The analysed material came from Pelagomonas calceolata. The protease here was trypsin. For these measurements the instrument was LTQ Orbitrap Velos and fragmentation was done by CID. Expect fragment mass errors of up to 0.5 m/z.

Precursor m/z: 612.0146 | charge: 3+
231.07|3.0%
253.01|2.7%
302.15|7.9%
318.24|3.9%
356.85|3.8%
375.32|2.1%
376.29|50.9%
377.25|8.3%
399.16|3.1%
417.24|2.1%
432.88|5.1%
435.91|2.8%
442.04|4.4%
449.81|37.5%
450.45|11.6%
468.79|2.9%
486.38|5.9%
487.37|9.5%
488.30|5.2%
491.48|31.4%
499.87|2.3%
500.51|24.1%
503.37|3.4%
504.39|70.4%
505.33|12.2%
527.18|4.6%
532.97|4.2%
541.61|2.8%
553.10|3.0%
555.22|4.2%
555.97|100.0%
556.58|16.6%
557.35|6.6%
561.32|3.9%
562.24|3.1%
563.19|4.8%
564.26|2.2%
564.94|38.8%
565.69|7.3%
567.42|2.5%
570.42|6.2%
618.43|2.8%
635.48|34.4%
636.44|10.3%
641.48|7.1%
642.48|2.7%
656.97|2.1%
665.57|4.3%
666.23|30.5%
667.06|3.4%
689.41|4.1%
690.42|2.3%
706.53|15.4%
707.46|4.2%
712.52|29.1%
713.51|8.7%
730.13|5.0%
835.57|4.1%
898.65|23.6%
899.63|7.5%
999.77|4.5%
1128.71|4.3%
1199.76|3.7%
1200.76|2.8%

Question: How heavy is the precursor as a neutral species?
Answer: In daltons, 1833.022, from (m/z − 1.00728) × 3.

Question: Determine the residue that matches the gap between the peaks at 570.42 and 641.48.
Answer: Taking the difference yields 71.06, in agreement with alanine (A), residue mass 71.04.

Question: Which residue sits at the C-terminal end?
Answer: Lysine, symbol K.

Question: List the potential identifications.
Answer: (tmt)-QVIAAWTEAMQK(tmt)
Posterior probability: 99%

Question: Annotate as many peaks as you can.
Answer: y1 at 376.29, y2 at 504.39, y3 at 635.48, y3++ at 318.24, y4 at 706.53, y5 at 835.57, y6++ at 468.79, b3 at 570.42, b4 at 641.48, b5 at 712.52, b6 at 898.65, b6++ at 449.81, b7 at 999.77, b7++ at 500.51, b8 at 1128.71, b8++ at 564.94, b9 at 1199.76, b10++ at 666.23, y2-H2O at 486.38, y2-NH3 at 487.37, y3-NH3 at 618.43, b7-H2O++ at 491.48, b8-H2O++ at 555.97, y1 13C at 377.25, y2 13C at 505.33, y3 13C at 636.44, b4 13C at 642.48, y4 13C at 707.46, b5 13C at 713.51, b6 13C at 899.63, b9 13C at 1200.76